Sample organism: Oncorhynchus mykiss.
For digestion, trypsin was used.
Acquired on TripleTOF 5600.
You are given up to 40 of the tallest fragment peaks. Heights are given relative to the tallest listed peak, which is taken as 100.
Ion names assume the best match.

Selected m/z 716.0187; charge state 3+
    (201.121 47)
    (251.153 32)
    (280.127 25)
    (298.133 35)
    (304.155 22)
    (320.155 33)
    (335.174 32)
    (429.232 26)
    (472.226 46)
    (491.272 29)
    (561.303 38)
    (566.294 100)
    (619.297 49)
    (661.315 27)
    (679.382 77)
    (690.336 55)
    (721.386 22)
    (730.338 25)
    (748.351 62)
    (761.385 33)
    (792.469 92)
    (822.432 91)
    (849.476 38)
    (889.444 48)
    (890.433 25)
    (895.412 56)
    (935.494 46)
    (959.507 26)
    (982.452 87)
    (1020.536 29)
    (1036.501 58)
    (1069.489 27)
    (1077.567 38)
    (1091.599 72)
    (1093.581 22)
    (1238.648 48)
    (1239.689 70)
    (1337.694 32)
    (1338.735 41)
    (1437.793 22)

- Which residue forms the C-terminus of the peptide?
  Lysine, i.e. K.

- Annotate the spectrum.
  y3 +GMK at 335.174; y4 +H at 472.226; y5 +F at 619.297; y6 +E at 748.351; y7 +F at 895.412; y8 +S at 982.452; y9 +S at 1069.489; b4 at 429.232; b5 +H at 566.294; b6 +L at 679.382; b7 +I at 792.469; b8 +G at 849.476; b11 +GGG at 1020.536; b12 +G at 1077.567; y6-18 at 730.338

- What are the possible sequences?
  - [Acetyl]-ATTLHLIGGGGGSSFEFHGMK | high, 99%

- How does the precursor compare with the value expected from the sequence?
  The computed m/z is 716.0177; the error is therefore +1.4 ppm.

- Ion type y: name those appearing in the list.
  y3, y4, y5, y6, y7, y8 and y9.